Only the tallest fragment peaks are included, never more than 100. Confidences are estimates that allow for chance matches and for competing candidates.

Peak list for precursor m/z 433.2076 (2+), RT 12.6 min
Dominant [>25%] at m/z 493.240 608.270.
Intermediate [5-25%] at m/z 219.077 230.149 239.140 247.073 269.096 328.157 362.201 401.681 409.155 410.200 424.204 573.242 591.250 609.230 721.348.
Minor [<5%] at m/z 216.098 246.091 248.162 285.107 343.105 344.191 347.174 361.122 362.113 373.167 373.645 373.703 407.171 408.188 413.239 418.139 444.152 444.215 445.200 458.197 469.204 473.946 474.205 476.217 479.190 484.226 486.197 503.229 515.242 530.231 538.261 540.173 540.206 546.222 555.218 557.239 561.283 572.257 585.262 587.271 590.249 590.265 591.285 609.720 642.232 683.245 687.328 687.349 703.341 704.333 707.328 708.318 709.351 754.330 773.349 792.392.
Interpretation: GSLDMNTK
Match confidence: very high, 99%
Next best: none found
Modifications: none; Elemental formula: C34H60N10O14S; Monoisotopic mass: 864.4011 Da; Cleavages seen: 5 of 7; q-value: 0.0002; From protein: Putative porin (SAMN05444388_11364, A0A1M5UA42); Protein's organism: Flavobacterium johnsoniae; Measured neutral mass: 864.401 Da; Order not shown by the fragments: G1-S2, T7-K8
Peaks accounted for: 216.10 internal NT; 219.08 internal DM-CO; 230.15 a3+; 246.09 internal MN; 247.07 internal DM; 248.16 y2+; 344.19 y3-H2O+; 362.20 y3+; 373.17 b4+; 424.20 precursor-H2O++; 476.22 y4-NH3+; 486.20 b5-H2O+; 493.24 y4+; 590.27 y5-H2O+; 591.25 y5-NH3+; 608.27 y5+; 703.34 y6-H2O+; 704.33 y6-NH3+; 721.35 y6+

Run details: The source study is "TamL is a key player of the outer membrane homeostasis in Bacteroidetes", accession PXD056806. Organism: Flavobacterium johnsoniae. enzyme=trypsin. The mass spectrometer was timsTOF Pro.